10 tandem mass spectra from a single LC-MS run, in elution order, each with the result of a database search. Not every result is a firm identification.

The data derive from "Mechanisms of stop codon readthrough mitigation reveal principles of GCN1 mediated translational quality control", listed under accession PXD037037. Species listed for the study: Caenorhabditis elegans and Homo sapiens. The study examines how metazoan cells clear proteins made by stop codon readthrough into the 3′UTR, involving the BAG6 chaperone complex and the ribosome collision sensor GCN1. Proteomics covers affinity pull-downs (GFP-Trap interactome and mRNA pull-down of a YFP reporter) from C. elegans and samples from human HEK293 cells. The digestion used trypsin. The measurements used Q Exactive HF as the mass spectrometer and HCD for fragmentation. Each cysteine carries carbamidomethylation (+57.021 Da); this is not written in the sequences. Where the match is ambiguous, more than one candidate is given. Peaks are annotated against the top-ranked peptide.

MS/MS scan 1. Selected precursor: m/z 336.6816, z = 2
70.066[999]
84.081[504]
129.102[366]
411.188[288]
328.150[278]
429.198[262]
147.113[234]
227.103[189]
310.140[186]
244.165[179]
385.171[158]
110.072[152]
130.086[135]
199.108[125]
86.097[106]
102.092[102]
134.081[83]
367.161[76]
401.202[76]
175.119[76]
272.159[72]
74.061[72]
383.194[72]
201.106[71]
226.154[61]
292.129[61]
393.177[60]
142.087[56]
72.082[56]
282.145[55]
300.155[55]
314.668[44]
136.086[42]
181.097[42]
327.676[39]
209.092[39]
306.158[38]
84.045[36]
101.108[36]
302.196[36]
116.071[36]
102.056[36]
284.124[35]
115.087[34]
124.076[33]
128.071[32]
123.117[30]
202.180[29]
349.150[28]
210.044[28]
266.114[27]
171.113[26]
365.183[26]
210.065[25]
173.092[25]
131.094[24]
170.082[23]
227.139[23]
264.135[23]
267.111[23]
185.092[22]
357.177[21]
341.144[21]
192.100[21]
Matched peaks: nothing assigned
Suggested sequence: unidentified

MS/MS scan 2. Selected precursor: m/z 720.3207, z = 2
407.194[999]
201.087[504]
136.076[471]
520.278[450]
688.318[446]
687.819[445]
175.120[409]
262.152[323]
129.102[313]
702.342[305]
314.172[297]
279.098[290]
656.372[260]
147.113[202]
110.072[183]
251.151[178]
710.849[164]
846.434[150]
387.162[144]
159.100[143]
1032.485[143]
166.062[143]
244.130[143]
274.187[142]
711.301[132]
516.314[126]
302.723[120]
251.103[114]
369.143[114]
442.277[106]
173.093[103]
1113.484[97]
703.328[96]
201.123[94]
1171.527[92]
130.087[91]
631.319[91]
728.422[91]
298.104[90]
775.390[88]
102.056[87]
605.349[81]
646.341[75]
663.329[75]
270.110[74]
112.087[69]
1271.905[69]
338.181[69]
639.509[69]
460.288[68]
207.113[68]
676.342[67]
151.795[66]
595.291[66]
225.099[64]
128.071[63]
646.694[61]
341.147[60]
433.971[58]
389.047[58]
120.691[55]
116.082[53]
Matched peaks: y1 (147.113), y4 (460.288), y7 (775.390), y8 (846.434), y10 (1032.485), b2 (279.098), y1-H2O (129.102), y1-NH3 (130.087), y4-H2O (442.277), a2 (251.103), immonium E (102.056), immonium Y (136.076)
Suggested sequence: YDEGEAEADANKK [95%]
PTMs: none | Formula: C59H90N16O26 | Theoretical neutral mass: 1438.6212 Da | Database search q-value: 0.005 | Protein: RNA helicase (ddx-46, Q965K2) | Protein positions: 715-727 | Organism: Caenorhabditis elegans

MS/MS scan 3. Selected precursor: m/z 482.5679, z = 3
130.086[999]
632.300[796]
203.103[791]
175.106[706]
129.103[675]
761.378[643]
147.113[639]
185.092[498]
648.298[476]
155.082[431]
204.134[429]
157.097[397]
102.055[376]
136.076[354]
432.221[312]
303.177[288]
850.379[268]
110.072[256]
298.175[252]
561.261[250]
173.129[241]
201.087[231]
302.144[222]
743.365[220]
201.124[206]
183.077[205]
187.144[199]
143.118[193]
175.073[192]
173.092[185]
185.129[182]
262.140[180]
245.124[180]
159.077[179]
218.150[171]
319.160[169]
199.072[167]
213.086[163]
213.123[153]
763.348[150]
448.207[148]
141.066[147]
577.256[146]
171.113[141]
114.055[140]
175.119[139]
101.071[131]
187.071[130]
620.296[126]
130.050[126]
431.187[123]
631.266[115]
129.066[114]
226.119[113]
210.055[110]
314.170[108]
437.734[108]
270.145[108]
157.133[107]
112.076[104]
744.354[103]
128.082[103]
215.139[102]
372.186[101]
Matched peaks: y1 (147.113), y2 (218.150), y6 (761.378), y7++ (437.734), b2 (201.087), y1-H2O (129.103), y1-NH3 (130.086), y2-NH3 (201.124), y6-H2O (743.365), y6-NH3 (744.354), y6-H2O++ (372.186), b2-H2O (183.077), a1 (102.055), a2 (173.092), immonium Q (101.071)
Suggested sequence: EAENQLREEEAK [90%]
PTMs: none | Formula: C58H96N18O25 | Theoretical neutral mass: 1444.6794 Da | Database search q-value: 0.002 | Protein: Transcription factor dcp-66 (dcp-66, G5ED89) | Protein positions: 198-209 | Organism: Caenorhabditis elegans

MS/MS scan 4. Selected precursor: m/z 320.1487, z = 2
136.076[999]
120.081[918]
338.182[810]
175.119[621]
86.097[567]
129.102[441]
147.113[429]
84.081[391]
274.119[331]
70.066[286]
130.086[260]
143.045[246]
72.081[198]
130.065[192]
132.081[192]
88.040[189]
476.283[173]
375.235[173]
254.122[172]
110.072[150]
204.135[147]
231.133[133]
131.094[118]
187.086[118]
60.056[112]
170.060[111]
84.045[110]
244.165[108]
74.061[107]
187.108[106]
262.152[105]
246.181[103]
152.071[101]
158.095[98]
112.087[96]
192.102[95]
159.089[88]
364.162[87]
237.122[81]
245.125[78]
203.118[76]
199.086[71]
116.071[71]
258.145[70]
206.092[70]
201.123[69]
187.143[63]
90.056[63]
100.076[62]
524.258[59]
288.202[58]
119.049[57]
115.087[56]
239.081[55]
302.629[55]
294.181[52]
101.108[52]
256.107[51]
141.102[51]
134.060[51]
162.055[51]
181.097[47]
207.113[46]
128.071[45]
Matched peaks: nothing assigned
Suggested sequence: unknown

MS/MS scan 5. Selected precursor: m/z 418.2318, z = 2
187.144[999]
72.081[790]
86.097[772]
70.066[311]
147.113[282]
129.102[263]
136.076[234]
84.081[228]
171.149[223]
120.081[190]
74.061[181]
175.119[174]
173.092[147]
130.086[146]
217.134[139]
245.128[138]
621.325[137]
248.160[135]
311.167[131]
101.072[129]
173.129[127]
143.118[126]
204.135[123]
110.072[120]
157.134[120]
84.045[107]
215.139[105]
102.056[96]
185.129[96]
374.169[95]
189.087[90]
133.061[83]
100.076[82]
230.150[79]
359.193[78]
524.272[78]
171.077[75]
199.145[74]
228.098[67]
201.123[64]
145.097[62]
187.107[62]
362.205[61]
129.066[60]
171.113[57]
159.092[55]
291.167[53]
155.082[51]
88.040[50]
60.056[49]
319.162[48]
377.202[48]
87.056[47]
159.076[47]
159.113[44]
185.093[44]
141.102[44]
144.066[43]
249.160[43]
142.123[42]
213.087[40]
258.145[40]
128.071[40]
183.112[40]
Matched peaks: y1 (147.113), y2 (248.160), y3 (377.202), y4 (524.272), y5 (621.325), y5++ (311.167), b2 (215.139), y1-H2O (129.102), y1-NH3 (130.086), y2-H2O (230.150), y3-H2O (359.193), a1 (74.061), a2 (187.144), int(PF-CO) (217.134), int(PF) (245.128), int(PFE) (374.169), immonium P (70.066), immonium E-H2O (84.045), immonium K-NH3 (84.081), immonium L/I (86.097), immonium E (102.056), immonium F (120.081)
Suggested sequence: TIPFETK [90%]
PTMs: none | Formula: C39H62N8O12 | Theoretical neutral mass: 834.4487 Da | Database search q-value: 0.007 | Protein: tRNA endonuclease vms-1 (vms-1, P34511) | Protein positions: 288-294 | Organism: Caenorhabditis elegans

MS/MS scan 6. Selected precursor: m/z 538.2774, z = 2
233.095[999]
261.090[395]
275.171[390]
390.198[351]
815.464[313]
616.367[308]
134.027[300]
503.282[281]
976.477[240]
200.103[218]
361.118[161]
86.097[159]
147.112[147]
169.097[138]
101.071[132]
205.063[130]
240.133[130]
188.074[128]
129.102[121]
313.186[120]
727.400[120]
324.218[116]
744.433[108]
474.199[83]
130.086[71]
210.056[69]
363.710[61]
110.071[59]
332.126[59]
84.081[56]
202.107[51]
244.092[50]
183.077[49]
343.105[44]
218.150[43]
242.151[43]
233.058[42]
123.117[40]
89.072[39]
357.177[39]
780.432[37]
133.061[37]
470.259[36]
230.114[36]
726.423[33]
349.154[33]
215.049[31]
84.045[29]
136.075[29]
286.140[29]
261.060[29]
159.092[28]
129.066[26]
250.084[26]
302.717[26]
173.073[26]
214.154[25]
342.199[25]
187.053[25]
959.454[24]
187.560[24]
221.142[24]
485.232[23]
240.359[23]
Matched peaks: y1 (147.112), y2 (218.150), y5 (503.282), y6 (616.367), y7 (744.433), y8 (815.464), b2 (261.090), b3 (332.126), y1-H2O (129.102), y1-NH3 (130.086), y7-NH3 (727.400), y7-H2O++ (363.710), a2 (233.095), int(AQ) (200.103), int(QI-CO) (214.154), int(QI) (242.151), int(IDG) (286.140), int(AQI) (313.186), int(QID) (357.177), immonium Q-NH3 (84.045), immonium K-NH3 (84.081), immonium L/I (86.097), immonium Q (101.071)
Suggested sequence: (+42.01)-M(+15.99)AAQIDGLAK [25%] / (+42.01)-M(+15.99)AAIQDGLAK [25%]
The order of two neighbouring residues is in doubt.

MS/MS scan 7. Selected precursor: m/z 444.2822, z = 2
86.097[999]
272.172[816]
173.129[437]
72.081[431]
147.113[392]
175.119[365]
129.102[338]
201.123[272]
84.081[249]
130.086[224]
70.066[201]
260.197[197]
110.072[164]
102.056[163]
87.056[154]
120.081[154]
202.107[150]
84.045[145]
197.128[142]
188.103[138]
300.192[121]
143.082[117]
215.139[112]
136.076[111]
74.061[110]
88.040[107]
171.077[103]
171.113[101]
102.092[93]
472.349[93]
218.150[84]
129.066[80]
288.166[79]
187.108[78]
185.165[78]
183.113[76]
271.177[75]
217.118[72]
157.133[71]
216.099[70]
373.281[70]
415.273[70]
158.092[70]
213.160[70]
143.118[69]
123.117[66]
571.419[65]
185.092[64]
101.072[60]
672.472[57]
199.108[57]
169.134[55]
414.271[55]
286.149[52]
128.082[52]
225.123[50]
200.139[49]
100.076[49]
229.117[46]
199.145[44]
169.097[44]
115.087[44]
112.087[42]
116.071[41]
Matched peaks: y1 (147.113), y2 (260.197), y3 (373.281), y4 (472.349), y5 (571.419), y6 (672.472), b2 (216.099), y1-H2O (129.102), y1-NH3 (130.086), a1 (87.056), a2 (188.103), int(TVV) (300.192), immonium V (72.081), immonium T (74.061), immonium K-NH3 (84.081), immonium L/I (86.097)
Suggested sequence: NTTVVILK [95%]
PTMs: none | Formula: C40H74N10O12 | Theoretical neutral mass: 886.5488 Da | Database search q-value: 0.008 | Protein: Importin N-terminal domain-containing protein (imb-1, Q9BIB8) | Protein positions: 557-564 | Organism: Caenorhabditis elegans

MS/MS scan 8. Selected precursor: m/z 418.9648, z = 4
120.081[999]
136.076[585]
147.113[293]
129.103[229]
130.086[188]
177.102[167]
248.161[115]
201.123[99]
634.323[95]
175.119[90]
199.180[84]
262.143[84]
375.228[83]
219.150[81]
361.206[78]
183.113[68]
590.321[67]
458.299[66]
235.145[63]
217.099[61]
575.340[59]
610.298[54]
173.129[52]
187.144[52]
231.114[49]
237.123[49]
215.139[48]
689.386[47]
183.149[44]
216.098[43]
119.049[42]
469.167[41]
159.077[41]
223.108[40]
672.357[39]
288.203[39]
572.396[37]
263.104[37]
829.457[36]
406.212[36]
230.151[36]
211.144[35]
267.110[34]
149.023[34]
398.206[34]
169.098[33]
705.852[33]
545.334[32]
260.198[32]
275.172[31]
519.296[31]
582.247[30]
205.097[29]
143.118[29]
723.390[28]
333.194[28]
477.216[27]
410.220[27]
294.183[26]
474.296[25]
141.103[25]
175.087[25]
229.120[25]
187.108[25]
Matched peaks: y1 (147.113), y2 (248.161), y4 (458.299), y5 (545.334), y7 (829.457), y12++ (705.852), y1-H2O (129.103), y1-NH3 (130.086), y2-H2O (230.151), a2 (235.145), int(PL-CO) (183.149), int(LT-CO) (187.144), int(PL) (211.144), int(LT) (215.139), int(EH) (267.110), int(SDEH) (469.167), immonium F (120.081), immonium Y (136.076)
Suggested sequence: VYSDEHIHFSPLTK [90%]
PTMs: none | Formula: C77H113N19O23 | Theoretical neutral mass: 1671.8257 Da | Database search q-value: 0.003 | Protein: Calpain-5 (tra-3, Q22036) | Protein positions: 500-513 | Organism: Caenorhabditis elegans

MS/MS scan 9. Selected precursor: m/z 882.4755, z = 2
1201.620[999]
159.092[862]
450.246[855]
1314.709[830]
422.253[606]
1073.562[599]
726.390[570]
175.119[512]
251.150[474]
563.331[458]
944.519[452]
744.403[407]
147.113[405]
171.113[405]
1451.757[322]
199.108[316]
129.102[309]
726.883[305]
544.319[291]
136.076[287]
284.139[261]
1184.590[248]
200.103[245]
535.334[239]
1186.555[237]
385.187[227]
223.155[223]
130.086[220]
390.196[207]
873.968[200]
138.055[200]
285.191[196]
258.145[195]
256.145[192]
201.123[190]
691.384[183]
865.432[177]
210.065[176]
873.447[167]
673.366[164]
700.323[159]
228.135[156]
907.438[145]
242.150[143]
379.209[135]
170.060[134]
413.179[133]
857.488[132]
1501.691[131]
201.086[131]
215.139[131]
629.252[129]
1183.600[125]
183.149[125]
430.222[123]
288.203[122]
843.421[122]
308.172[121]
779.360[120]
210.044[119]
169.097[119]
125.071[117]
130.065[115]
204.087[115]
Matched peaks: nothing assigned
Suggested sequence: no confident match

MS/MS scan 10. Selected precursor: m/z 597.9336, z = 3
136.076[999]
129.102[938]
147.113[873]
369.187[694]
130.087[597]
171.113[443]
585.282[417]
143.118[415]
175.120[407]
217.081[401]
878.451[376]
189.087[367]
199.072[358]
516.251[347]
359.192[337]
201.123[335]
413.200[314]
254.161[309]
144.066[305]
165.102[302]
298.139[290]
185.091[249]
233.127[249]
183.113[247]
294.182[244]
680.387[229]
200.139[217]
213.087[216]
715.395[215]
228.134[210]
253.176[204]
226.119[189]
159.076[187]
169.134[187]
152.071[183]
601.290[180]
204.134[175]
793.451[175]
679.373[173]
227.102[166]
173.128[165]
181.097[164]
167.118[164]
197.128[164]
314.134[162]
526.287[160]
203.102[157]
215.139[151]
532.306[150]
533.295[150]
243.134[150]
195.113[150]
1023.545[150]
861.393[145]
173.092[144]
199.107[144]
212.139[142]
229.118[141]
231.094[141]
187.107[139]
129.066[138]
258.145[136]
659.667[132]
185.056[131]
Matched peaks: nothing assigned
Suggested sequence: no peptide assigned